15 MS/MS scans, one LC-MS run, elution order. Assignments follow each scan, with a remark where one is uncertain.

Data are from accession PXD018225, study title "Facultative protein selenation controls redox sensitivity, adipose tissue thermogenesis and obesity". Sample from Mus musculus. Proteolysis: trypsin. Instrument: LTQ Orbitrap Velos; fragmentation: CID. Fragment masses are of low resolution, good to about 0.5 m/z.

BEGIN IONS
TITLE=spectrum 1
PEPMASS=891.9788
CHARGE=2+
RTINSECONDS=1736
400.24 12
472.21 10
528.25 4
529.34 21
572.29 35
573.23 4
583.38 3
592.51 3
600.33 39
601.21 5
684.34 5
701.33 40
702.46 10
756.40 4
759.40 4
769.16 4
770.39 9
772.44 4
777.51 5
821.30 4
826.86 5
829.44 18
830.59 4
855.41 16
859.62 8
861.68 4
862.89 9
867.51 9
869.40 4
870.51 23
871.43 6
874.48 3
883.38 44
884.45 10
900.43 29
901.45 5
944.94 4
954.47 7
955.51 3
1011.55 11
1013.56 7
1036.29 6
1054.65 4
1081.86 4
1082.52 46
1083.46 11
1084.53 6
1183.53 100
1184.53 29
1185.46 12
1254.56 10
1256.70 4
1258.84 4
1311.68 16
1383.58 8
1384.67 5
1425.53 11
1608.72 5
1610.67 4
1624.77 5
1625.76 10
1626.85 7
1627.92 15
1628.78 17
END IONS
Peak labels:
y4: 400.24
y7: 701.33
y8: 772.44
y9: 829.44
y10: 900.43
y11: 1013.56
y13: 1183.53
y13^2: 592.51
y14: 1254.56
y15: 1311.68
b3: 472.21
b4: 529.34
b5: 600.33
b7: 770.39
b9: 954.47
b10: 1011.55
b11: 1082.52
b14: 1383.58
b17: 1608.72
y7-NH3: 684.34
b5-NH3: 583.38
a5: 572.29
a8: 855.41
b5 13C: 601.21
y7 13C: 702.46
y9 13C: 830.59
y10 13C: 901.45
b9 13C: 955.51
b11 13C: 1083.46
y13 13C: 1184.53
b14 13C: 1384.67
Leading candidate: [TMT6plex]-GANGAP[Oxidation]GIAGAPGFPGAR - 75%

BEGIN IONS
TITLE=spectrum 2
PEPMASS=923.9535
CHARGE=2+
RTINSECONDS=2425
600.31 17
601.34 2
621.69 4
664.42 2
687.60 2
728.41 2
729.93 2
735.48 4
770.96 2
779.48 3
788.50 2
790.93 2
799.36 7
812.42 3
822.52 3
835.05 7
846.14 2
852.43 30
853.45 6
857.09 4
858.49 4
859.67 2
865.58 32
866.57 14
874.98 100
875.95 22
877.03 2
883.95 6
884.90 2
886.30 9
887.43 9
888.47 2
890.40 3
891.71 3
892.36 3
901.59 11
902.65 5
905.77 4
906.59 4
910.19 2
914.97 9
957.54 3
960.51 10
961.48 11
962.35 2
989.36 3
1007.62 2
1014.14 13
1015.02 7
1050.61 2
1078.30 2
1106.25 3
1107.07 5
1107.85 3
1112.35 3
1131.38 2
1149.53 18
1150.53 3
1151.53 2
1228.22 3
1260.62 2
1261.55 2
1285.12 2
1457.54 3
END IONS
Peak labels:
y5: 600.31
y8: 858.49
y10: 1112.35
b4: 664.42
b5: 735.48
b6: 822.52
b7: 989.36
b10-H3PO4: 1149.53
a7: 961.48
precursor-H3PO4^2: 874.98
precursor-H2O^2: 914.97
y5 13C: 601.34
y8 13C: 859.67
b10-H3PO4 13C: 1150.53
Leading candidate: [TMT6plex]-SFSLASS[Phospho]GNSPISQR - 70%; or [TMT6plex]-SFSLAS[Phospho]SGNSPISQR - 20%; or [TMT6plex]-SFSLASSGNS[Phospho]PISQR - 5%
The doubt is over which residue is modified.

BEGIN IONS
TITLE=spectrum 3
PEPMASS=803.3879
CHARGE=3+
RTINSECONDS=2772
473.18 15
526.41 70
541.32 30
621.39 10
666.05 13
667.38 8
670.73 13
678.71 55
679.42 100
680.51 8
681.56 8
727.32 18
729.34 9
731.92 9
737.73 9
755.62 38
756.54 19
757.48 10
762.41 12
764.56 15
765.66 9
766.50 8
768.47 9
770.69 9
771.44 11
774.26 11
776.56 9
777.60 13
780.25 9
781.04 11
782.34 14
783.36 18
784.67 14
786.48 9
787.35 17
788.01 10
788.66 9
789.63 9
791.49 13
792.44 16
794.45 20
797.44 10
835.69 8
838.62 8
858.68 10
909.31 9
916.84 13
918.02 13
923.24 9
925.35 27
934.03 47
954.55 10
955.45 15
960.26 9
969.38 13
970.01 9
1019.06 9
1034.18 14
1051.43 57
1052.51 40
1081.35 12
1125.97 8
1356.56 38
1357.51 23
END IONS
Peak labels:
y5: 541.32
y9: 954.55
y10: 1051.43
y10^2: 526.41
b8: 1356.56
b8^2: 678.71
b9^2: 727.32
b13^2: 934.03
b16^2: 1081.35
y10 13C: 1052.51
b8 13C: 1357.51
Leading candidate: [TMT6plex]-WLHC[Nethylmaleimide]MTDDPPTTNPPTAR via the M+1 peak - 85%

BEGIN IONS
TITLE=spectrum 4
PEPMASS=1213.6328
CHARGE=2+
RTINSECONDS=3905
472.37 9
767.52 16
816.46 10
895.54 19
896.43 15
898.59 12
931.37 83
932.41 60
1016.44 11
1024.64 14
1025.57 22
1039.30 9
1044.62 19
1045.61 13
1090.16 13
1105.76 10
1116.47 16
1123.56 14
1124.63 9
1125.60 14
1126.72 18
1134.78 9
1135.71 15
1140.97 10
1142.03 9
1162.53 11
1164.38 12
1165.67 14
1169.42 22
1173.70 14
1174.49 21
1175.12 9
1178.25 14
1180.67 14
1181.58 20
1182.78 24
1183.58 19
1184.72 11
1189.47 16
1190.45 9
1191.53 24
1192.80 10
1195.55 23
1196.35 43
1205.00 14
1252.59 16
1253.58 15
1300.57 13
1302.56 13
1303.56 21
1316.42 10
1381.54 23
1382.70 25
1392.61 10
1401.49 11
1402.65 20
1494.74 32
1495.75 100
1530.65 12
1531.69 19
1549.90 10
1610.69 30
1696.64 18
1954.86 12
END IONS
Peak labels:
y6: 767.52
y7: 895.54
y8: 1024.64
y9: 1123.56
y10: 1252.59
y11: 1381.54
y12: 1494.74
b2: 472.37
b5: 816.46
b6: 931.37
b7: 1044.62
b8: 1173.70
b9: 1302.56
b10: 1401.49
b11: 1530.65
b13^2: 898.59
a7: 1016.44
b6 13C: 932.41
b7 13C: 1045.61
y9 13C: 1124.63
y10 13C: 1253.58
y11 13C: 1382.70
Leading candidate: [TMT6plex]-LENTEDIEEVEQHIQTIR via the M+1 peak - 95%

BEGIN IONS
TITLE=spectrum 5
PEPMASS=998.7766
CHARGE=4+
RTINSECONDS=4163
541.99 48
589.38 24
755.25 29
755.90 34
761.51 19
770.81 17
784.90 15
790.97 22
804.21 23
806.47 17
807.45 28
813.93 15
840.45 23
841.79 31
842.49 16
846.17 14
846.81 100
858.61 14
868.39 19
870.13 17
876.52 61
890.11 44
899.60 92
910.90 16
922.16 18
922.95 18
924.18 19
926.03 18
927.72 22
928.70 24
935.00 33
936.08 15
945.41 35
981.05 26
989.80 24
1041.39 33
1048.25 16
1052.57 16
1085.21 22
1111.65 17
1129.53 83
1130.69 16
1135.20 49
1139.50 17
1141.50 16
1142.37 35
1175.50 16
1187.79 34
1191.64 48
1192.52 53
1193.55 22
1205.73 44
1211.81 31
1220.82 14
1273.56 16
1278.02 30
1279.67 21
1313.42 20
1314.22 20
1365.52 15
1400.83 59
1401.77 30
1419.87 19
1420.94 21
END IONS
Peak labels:
y6: 589.38
y9: 876.52
y12: 1191.64
y14: 1365.52
y24^2: 1111.65
y37^3: 1220.82
b6^2: 541.99
b13^2: 841.79
b15^2: 928.70
b18^2: 1041.39
b20^2: 1141.50
b23^2: 1278.02
b24^2: 1313.42
Leading candidate: [TMT6plex]-TSLPPK[TMT6plex]PGTMAAASSGPASLSSVASSPMSSSLGTAGQR via the M+2 peak - 90%

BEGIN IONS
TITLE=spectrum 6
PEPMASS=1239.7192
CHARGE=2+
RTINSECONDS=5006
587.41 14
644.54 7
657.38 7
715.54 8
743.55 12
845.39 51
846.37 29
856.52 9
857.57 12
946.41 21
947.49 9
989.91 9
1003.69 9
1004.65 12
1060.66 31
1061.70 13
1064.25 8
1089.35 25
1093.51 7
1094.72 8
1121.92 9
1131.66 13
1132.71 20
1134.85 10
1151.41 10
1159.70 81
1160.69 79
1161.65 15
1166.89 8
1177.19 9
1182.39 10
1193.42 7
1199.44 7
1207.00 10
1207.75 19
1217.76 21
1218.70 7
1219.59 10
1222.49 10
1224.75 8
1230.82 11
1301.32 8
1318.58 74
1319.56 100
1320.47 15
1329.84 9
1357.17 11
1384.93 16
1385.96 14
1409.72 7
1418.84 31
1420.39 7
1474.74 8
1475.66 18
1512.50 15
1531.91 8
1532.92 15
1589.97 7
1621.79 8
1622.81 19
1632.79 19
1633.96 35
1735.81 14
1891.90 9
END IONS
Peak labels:
y5: 845.39
y6: 946.41
y7: 1093.51
y10: 1318.58
y12: 1474.74
y13: 1621.79
b1: 587.41
b2: 644.54
b3: 743.55
b4: 856.52
b5: 1003.69
b6: 1060.66
b7: 1159.70
b9^2: 657.38
b10: 1384.93
b11: 1531.91
b12: 1632.79
a3: 715.54
a7: 1131.66
y5 13C: 846.37
y6 13C: 947.49
b6 13C: 1061.70
b10 13C: 1385.96
Leading candidate: [TMT6plex]-K[TMT6plex]GVLFGVPGAFTPGC[Nethylmaleimide]SK[TMT6plex] via the M+1 peak - 99%

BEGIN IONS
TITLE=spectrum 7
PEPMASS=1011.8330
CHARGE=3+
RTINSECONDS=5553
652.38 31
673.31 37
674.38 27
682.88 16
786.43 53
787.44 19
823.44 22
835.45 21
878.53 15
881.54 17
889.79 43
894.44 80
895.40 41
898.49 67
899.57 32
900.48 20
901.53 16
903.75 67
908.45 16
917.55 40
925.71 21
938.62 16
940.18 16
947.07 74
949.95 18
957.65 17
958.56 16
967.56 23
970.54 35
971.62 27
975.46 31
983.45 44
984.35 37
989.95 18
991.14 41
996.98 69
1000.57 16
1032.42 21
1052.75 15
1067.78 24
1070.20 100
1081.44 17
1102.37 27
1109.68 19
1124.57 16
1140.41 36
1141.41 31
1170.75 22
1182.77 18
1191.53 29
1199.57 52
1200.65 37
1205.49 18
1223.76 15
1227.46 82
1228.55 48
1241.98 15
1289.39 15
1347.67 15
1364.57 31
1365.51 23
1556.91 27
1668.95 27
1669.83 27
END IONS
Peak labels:
y6: 652.38
y8: 894.44
y10: 1140.41
y11: 1227.46
y12: 1364.57
y12^2: 682.88
y16^2: 975.46
y18^2: 1032.42
y19^2: 1067.78
y20^2: 1124.57
b4: 673.31
b5: 786.43
b7: 970.54
b10: 1199.57
b13^2: 835.45
b14^2: 903.75
b19^2: 1191.53
b20^2: 1241.98
b6-H2O: 881.54
b15-H2O^2: 938.62
b5 13C: 787.44
y8 13C: 895.40
b7 13C: 971.62
y10 13C: 1141.41
b10 13C: 1200.65
y11 13C: 1228.55
y12 13C: 1365.51
Leading candidate: [TMT6plex]-ENSLILAGGDC[Nethylmaleimide]Q[Deamidated]LHSMDLETGAFTR - 45%; or [TMT6plex]-ENSLILAGGDC[Nethylmaleimide]QLHSMDLETGAFTR via the M+1 peak - 40%
The 1 Da shift has two readings: isotope or deamidation.

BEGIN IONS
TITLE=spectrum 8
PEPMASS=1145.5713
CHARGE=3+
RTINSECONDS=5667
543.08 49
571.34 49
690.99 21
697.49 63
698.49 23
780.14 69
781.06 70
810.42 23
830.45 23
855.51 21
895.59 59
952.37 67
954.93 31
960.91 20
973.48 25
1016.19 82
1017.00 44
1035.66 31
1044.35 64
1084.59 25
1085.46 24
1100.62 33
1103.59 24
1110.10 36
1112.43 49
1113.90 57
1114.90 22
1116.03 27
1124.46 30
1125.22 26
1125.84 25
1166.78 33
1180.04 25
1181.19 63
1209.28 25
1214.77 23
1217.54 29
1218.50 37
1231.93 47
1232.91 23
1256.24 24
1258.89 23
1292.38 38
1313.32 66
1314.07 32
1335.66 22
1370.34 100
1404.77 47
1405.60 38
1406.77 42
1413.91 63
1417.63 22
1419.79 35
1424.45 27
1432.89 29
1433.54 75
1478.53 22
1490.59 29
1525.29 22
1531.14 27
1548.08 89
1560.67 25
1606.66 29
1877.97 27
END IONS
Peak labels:
y4: 697.49
y5: 810.42
y6: 973.48
y10: 1404.77
y22^2: 1432.89
y23^2: 1490.59
b3: 571.34
b8: 1214.77
b13^2: 895.59
b14^2: 952.37
b15^2: 1016.19
b16^2: 1044.35
b17^2: 1110.10
b19^2: 1231.93
b20^2: 1313.32
y7-H2O: 1084.59
b16-H2O^2: 1035.66
y4 13C: 698.49
y10 13C: 1405.60
Leading candidate: [TMT6plex]-LLDRN[Deamidated]QDETEDTELQGMNEYLSSFK[TMT6plex] - 60%; or [TMT6plex]-LLDRNQ[Deamidated]DETEDTELQGMNEYLSSFK[TMT6plex] - 30%
The doubt is over which residue is modified.

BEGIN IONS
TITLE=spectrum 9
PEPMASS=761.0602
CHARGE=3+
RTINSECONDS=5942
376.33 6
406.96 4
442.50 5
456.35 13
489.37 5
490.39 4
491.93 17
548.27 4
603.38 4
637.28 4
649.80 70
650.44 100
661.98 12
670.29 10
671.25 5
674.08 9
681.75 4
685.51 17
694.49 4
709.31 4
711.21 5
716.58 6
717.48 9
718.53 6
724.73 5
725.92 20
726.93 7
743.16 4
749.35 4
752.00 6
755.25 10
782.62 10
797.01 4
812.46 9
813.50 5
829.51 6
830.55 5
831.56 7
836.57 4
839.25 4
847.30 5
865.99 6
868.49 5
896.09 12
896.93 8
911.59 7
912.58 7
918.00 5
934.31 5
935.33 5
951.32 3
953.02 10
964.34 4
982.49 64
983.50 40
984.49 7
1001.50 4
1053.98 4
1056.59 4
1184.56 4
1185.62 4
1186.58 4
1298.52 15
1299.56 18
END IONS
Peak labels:
y6: 847.30
y7: 934.31
y11: 1298.52
y11^2: 649.80
y12^2: 685.51
b5: 755.25
b6: 812.46
b7: 911.59
b7^2: 456.35
b8: 982.49
b8^2: 491.93
b12^2: 674.08
b13^2: 717.48
b16^2: 865.99
y13-H2O^2: 725.92
b6 13C: 813.50
b8 13C: 983.50
Leading candidate: [TMT6plex]-ADLPEGVAPPGLSPAEFC[Nethylmaleimide]R via the M+1 peak - 90%

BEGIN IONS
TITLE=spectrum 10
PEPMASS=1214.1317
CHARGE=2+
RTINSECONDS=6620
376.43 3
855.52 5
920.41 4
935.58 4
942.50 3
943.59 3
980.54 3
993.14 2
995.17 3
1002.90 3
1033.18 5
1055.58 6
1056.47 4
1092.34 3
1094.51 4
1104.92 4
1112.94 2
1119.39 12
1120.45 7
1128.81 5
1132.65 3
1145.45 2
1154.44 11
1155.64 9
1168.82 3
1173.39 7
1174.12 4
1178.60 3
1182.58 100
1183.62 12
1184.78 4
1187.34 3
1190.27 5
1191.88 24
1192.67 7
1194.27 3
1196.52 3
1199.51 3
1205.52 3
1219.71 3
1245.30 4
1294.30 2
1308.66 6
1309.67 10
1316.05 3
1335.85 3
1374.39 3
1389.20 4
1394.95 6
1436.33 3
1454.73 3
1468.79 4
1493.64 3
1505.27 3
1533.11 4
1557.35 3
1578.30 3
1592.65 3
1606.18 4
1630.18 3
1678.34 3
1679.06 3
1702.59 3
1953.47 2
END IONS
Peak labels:
y5: 855.52
y6: 942.50
y7: 1055.58
y10: 1308.66
y14: 1679.06
b9: 1119.39
y8-H2O: 1094.51
b13-NH3: 1468.79
y6 13C: 943.59
y7 13C: 1056.47
b9 13C: 1120.45
Leading candidate: [TMT6plex]-SMM[Oxidation]N[Ammonia-loss]GGLAEVPGLSFNFAK[TMT6plex] - 20%; or [TMT6plex]-SM[Oxidation]MN[Ammonia-loss]GGLAEVPGLSFNFAK[TMT6plex] - 15%
The doubt is over which residue is modified.

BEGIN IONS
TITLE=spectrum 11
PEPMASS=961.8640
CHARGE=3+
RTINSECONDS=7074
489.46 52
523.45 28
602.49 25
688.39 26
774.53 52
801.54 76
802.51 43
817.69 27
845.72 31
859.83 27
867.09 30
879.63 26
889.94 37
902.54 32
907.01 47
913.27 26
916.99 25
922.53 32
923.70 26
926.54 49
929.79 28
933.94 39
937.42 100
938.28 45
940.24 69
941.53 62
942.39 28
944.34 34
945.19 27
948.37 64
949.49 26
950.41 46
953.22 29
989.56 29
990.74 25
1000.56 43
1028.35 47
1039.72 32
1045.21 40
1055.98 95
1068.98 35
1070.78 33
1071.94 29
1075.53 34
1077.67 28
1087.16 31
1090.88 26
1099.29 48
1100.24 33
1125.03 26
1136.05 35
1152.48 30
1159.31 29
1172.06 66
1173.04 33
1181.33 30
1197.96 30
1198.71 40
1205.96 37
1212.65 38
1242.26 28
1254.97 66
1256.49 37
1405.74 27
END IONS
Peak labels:
y2: 489.46
y3: 602.49
y5: 774.53
y6: 845.72
y7: 902.54
y8: 989.56
y9: 1152.48
y16^2: 950.41
b4: 688.39
b5: 801.54
b15^2: 948.37
b18^2: 1055.98
b21^2: 1197.96
b22^2: 1254.97
b5 13C: 802.51
Leading candidate: [TMT6plex]-IITMLPSSM[Oxidation]NAVEVYSGAN[Deamidated]GILK[TMT6plex] - 75%

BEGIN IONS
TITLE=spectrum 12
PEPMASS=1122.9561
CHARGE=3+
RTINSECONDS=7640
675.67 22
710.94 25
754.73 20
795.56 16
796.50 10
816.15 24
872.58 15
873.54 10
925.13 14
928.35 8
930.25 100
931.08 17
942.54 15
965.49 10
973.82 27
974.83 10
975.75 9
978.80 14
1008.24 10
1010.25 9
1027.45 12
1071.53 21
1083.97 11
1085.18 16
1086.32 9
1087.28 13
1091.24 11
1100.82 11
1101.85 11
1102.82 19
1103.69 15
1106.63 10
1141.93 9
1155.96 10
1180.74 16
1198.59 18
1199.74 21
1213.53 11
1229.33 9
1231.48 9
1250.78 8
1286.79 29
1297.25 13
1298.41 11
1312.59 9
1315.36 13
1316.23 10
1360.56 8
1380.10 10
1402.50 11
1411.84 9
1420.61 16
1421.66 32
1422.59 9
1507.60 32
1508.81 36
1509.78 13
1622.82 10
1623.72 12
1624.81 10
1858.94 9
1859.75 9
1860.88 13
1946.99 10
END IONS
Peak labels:
y5: 795.56
y6: 942.54
y7: 1071.53
y8: 1199.74
y10: 1411.84
y11: 1508.81
y12: 1623.72
y15: 1946.99
b9^2: 675.67
b10: 1420.61
b10^2: 710.94
b12^2: 816.15
b13^2: 872.58
b14: 1858.94
b14^2: 930.25
b15^2: 978.80
b19^2: 1213.53
b20^2: 1286.79
b21^2: 1315.36
y5 13C: 796.50
y11 13C: 1509.78
y12 13C: 1624.81
b14 13C: 1859.75
Leading candidate: [TMT6plex]-AK[TMT6plex]GEDTMSAAPLLDPIVQQ[Deamidated]FGQFSK[TMT6plex] - 75%; or [TMT6plex]-AK[TMT6plex]GEDTMSAAPLLDPIVQQFGQFSK[TMT6plex] via the M+1 peak - 10%; or [TMT6plex]-AK[TMT6plex]GEDTMSAAPLLDPIVQ[Deamidated]QFGQFSK[TMT6plex] - 5%

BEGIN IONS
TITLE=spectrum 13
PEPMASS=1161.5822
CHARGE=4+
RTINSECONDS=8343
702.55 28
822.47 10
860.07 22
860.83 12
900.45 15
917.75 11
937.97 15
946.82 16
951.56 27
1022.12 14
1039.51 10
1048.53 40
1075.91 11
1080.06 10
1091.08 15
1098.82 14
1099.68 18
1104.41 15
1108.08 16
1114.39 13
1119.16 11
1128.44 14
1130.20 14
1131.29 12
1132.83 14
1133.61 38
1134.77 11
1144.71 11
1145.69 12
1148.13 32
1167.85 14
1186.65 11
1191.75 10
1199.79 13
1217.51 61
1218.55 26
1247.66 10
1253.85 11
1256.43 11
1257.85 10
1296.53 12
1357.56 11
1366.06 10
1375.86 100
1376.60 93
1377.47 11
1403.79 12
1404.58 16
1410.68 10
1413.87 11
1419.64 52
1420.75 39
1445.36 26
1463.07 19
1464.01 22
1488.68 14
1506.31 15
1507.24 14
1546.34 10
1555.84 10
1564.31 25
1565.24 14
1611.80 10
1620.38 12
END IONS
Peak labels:
y19^2: 1098.82
y20^2: 1148.13
y24^2: 1375.86
y25^2: 1419.64
y26^2: 1463.07
y27^2: 1506.31
y29^2: 1620.38
b6: 900.45
b8: 1104.41
b9: 1217.51
b9 13C: 1218.55
Leading candidate: [TMT6plex]-VQADEQFGIWLDSSSPEQTVPYLWSEETPTTPIGQAIHR via the M+1 peak - 65%; or [TMT6plex]-VQADEQFGIWLDSSSPEQTVPYLWSEETPTTPIGQ[Deamidated]AIHR - 10%

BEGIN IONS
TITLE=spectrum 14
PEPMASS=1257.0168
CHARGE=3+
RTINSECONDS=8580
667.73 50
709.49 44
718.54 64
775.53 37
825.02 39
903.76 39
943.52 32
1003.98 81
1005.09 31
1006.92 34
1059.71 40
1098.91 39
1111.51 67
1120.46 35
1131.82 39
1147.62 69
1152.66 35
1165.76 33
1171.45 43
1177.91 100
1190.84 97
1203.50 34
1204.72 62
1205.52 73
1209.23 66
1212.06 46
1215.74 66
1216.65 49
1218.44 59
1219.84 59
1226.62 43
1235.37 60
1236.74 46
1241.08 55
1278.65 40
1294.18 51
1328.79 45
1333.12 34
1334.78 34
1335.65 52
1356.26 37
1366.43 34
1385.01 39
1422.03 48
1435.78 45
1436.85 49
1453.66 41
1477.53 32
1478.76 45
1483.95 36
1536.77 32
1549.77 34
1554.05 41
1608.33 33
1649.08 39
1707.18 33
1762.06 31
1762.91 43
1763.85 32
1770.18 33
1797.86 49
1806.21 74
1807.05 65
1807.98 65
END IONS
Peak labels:
y14^2: 1003.98
y22^2: 1477.53
b7: 1334.78
b8: 1435.78
b8^2: 718.54
b11: 1762.91
b18^2: 1333.12
b24^2: 1797.86
b8 13C: 1436.85
b11 13C: 1763.85
Leading candidate: [TMT6plex]-VK[TMT6plex]EYQVETIVDTLC[Nethylmaleimide]TNMLSDK[TMT6plex]EQLR via the M+1 peak - 20%; or [TMT6plex]-IGM[Oxidation]DGSGRSIIVDTK[TMT6plex]ITWPNGLTVDYVTER via the M+1 peak - 10%; or [TMT6plex]-VK[TMT6plex]EYQVETIVDTLC[Nethylmaleimide]TNMLSDK[TMT6plex]EQ[Deamidated]LR - 5%

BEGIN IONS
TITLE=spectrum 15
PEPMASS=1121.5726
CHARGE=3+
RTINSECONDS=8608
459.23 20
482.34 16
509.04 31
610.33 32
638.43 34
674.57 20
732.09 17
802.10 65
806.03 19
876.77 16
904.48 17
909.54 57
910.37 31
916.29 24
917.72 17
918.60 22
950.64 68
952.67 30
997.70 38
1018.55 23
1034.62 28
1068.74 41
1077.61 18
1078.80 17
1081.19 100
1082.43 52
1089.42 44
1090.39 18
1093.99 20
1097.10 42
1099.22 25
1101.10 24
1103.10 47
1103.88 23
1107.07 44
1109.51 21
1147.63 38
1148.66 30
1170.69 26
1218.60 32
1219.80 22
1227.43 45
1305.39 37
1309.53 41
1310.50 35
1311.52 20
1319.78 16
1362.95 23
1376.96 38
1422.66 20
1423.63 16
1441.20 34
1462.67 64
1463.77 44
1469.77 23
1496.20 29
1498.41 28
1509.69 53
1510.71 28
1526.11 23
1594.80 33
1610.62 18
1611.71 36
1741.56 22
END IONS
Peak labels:
y4: 482.34
y5: 610.33
y7: 909.54
y9: 1081.19
y10: 1309.53
y11: 1422.66
y12: 1509.69
y13: 1610.62
y13^2: 806.03
y14: 1741.56
y16^2: 950.64
y24^2: 1362.95
y26^2: 1469.77
y27^2: 1498.41
b4: 638.43
b8: 1034.62
b9: 1147.63
b10: 1218.60
b11^2: 674.57
b12: 1462.67
b12^2: 732.09
b21^2: 1227.43
b23^2: 1376.96
b24^2: 1441.20
b26^2: 1526.11
b14-H2O^2: 802.10
b15^2 or y23^3: 876.77
a11 or b22^2: 1319.78
y7 13C: 910.37
b9 13C: 1148.66
y10 13C: 1310.50
y11 13C: 1423.63
b12 13C: 1463.77
y12 13C: 1510.71
Leading candidate: [TMT6plex]-HGLTPLSVIAEDGTMTSLC[Nethylmaleimide]GDWLQGLHR via the M+1 peak - 98%